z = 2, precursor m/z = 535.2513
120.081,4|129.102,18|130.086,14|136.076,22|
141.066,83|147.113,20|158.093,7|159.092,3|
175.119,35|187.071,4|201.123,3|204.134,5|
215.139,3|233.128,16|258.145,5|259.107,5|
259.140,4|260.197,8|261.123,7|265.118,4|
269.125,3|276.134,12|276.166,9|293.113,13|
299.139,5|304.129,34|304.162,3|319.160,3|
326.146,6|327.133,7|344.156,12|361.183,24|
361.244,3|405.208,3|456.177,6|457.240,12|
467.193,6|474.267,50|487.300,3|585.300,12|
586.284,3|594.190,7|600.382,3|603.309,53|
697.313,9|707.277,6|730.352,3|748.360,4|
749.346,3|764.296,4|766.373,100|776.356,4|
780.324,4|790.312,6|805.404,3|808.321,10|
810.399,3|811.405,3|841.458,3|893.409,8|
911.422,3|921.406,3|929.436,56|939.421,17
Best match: (+43.01)-PYYEIGER, 0.99
Chemical formula: C48H68N12O16
Backbone bonds with an ion: 7 of 7
Protein: Membrane cofactor protein (CD46, P15529)
Location: 52-59
Protein's organism: Homo sapiens
Peaks accounted for: imm. Y at 136.076, b1 at 141.066, y1-NH3 at 158.093, y1 at 175.119, internal-GE at 187.071, internal-YE-CO at 265.118, a2 at 276.134, internal-YE at 293.113, internal-YY-CO at 299.139, b2 at 304.129, y2 at 304.162, internal-YY at 327.133, y3-NH3 at 344.156, y3 at 361.183, internal-YYE at 456.177, y4-NH3 at 457.240, b3 at 467.193, y4 at 474.267, y5-H2O at 585.300, y5-NH3 at 586.284, y5 at 603.309, y6-H2O at 748.360, y6-NH3 at 749.346, y6 at 766.373, y7-H2O at 911.422, y7 at 929.436

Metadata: The sample was obtained from Homo sapiens. Experimental condition: clinical group: histologically normal; time: adult; material: CD4+ T cells; extract: basic reversed-phase peptide fractionation; method: basic reversed-phase fractionation, LTQ Orbitrap Elite; fraction: 22. Digestion was done with trypsin. The spectra were recorded with HCD fragmentation.